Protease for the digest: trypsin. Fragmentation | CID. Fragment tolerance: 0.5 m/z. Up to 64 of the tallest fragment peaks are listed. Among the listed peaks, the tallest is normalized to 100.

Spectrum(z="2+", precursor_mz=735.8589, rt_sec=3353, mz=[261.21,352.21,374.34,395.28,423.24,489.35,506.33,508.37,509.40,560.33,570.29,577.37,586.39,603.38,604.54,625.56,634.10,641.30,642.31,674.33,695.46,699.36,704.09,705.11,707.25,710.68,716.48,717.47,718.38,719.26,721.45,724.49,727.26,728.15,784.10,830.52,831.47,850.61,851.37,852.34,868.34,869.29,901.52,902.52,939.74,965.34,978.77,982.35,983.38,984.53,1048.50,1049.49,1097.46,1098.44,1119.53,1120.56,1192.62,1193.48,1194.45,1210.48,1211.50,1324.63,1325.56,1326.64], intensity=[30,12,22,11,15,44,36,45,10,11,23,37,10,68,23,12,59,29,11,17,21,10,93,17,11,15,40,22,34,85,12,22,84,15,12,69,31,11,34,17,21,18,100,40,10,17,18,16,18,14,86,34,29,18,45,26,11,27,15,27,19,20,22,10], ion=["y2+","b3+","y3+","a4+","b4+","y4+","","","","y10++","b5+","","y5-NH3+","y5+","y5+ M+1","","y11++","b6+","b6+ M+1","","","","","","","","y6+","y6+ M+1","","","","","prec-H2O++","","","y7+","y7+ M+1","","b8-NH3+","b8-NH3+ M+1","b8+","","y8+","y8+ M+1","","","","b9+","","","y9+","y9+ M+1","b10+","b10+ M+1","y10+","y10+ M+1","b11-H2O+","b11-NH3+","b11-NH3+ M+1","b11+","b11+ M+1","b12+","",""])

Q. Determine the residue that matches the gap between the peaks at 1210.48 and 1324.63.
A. The residue mass of asparagine (N) is 114.04, which matches the gap of 114.15.

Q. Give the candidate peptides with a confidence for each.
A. FGFAM[Oxidation]ANLNDINK (99%)